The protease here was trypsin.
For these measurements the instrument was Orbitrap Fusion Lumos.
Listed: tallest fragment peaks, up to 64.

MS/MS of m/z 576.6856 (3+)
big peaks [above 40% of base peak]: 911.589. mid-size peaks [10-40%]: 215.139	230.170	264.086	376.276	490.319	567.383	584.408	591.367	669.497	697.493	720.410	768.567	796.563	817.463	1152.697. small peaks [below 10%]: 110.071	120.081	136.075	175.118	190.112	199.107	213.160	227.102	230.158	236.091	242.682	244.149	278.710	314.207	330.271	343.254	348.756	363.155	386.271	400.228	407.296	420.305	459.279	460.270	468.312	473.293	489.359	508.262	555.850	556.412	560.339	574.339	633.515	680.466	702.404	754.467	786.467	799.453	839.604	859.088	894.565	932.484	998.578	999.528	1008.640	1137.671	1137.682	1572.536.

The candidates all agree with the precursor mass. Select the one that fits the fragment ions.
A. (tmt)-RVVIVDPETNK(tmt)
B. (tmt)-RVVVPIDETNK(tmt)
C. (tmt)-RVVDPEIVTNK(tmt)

Best fit: A
Matched b and y ion counts: 13 for A, 8 for B and 6 for C.

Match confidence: 99%
Peak identities: y1 = 376.276; y2 = 490.319; y3 = 591.367; y4 = 720.410; y5 = 817.463; y6 = 932.484; b1 = 386.271; b3 = 584.408; b4 = 697.493; b5 = 796.563; b6 = 911.589; b7 = 1008.640; b8 = 1137.682; y2-NH3 = 473.293; y3-NH3 = 574.339; y4-H2O = 702.404; y5-H2O = 799.453; y5-H2O²⁺ = 400.228; b2-NH3 = 468.312; b3-NH3 = 567.383; b4-NH3 = 680.466; b6-NH3 = 894.565; b8-H2O²⁺ = 560.339; a3 = 556.412; a4 = 669.497; a5 = 768.567; internal PE-CO = 199.107; internal VI = 213.160; internal PE = 227.102; cleaved tag = 230.170